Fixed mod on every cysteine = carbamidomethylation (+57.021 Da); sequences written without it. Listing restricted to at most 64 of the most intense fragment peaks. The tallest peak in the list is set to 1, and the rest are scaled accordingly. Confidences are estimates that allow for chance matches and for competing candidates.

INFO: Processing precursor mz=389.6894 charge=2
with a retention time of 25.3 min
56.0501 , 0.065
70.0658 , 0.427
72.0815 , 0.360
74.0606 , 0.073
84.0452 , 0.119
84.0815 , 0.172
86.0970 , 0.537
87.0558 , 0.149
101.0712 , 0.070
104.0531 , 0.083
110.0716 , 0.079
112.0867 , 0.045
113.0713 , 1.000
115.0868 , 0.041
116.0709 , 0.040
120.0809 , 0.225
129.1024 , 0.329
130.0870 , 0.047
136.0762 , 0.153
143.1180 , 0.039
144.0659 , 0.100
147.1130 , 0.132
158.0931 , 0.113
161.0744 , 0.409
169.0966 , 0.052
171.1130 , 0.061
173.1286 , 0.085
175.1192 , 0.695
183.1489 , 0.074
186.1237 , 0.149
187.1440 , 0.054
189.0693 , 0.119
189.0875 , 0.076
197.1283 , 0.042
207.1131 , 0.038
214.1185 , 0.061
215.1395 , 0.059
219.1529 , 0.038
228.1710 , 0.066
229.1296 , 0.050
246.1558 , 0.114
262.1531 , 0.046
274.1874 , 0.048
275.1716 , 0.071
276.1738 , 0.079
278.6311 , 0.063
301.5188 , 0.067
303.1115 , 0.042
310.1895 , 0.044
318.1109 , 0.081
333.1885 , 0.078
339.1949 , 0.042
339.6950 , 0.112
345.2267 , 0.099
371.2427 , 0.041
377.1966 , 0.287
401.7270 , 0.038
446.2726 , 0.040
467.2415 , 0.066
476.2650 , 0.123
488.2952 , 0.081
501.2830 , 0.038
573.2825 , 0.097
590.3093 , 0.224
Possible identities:
1. GMNVMAR (99%)
Modified residues: none
Molecular formula: C30H55N11O9S2
Monoisotopic mass: 777.3626 Da
Intensity explained: 34%
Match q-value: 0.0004
Precursor neutral mass: 777.364 Da
Order not fixed by the main ion series: G1-M2
Peak labels: immonium V = 72.0815 | immonium N = 87.0558 | immonium M = 104.0531 | immonium R-NH3 = 112.0867 | y1-NH3+ = 158.0931 | a2+ = 161.0744 | y1+ = 175.1192 | b2+ = 189.0693 | y2-NH3+ = 229.1296 | y2+ = 246.1558 | b3+ = 303.1115 | y3+ = 377.1966 | y4+ = 476.2650 | y5-NH3+ = 573.2825 | y5+ = 590.3093

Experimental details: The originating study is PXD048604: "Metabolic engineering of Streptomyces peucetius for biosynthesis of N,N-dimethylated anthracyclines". Species of origin: Streptomyces peucetius subsp. caesius. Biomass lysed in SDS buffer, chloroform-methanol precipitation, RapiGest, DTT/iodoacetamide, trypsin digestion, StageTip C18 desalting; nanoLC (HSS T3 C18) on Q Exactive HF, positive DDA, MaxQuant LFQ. The peptides come from proteins digested with trypsin. These are HCD spectra acquired on Q Exactive HF.